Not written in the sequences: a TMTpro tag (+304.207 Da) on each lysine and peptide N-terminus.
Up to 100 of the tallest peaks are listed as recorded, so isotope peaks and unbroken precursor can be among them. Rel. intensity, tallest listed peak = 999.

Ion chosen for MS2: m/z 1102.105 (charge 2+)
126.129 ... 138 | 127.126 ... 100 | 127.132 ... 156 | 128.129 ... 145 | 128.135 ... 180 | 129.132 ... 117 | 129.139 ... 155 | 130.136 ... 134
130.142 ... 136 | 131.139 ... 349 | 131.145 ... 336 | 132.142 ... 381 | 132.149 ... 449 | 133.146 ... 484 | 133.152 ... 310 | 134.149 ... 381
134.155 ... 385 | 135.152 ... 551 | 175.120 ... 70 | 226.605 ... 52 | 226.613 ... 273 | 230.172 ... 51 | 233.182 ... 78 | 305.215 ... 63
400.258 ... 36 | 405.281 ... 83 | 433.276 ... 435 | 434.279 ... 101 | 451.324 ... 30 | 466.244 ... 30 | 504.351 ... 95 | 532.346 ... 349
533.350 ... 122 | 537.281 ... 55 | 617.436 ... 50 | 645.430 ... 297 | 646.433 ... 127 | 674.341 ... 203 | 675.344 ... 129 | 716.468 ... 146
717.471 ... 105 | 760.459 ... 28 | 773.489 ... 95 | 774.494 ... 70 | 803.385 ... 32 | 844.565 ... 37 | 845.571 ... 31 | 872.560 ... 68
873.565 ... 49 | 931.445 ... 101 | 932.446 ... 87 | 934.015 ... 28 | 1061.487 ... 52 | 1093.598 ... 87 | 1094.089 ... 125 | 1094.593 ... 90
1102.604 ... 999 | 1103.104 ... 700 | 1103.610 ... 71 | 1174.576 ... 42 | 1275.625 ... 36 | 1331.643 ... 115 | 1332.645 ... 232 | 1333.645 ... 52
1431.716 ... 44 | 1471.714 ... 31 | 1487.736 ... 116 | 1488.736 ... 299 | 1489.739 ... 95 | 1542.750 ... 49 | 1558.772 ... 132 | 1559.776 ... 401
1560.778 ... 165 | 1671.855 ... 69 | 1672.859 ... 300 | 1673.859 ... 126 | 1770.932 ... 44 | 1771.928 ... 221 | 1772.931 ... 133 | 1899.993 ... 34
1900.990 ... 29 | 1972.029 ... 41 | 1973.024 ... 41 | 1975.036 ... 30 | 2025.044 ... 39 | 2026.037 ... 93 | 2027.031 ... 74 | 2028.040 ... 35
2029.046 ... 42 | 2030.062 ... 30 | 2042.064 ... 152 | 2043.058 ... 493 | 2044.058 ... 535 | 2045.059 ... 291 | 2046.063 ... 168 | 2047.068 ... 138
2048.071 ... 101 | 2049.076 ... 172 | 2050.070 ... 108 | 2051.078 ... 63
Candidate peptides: {"QVIAGVGTLEQEHAQYR": "99%"}
Calculated monoisotopic mass: 2202.1718 Da
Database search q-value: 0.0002
Protein: Ras GTPase-activating protein 3 (Rasa3, Q60790)
Protein positions: 782-798
Protein's organism: Mus musculus
Peak labels:
135.152 reporter ion
133.146 reporter ion
132.149 reporter ion
433.276 b1
134.155 reporter ion
132.142 reporter ion
134.149 reporter ion
532.346 b2
131.139 reporter ion
131.145 reporter ion
133.152 reporter ion
645.430 b3
674.341 y5
128.135 reporter ion
127.132 reporter ion
129.139 reporter ion
716.468 b4
128.129 reporter ion
126.129 reporter ion
130.142 reporter ion
130.136 reporter ion
1558.772 y14
675.344 y5 M+1
646.433 b3 M+1
533.350 b2 M+1
129.132 reporter ion
1487.736 y13
1331.643 y11
717.471 b4 M+1
931.445 y7
434.279 b1 M+1
127.126 reporter ion
504.351 a2
773.489 b5
932.446 y7 M+1
405.281 a1
774.494 b5 M+1
175.120 y1
1671.855 y15
872.560 b6
305.215 cleaved tag
537.281 y4
617.436 a3
873.565 b6 M+1
1770.932 y16
844.565 a6
803.385 y6
845.571 a6 M+1
466.244 y3

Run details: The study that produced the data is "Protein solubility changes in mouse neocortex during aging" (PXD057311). The material is from Mus musculus. Experimental condition: run type: fraction series; material: neocortex; fraction: basic pH fraction 64. Proteins were proteolysed with trypsin. Instrument used: Orbitrap Exploris 480. Fragmentation used: HCD.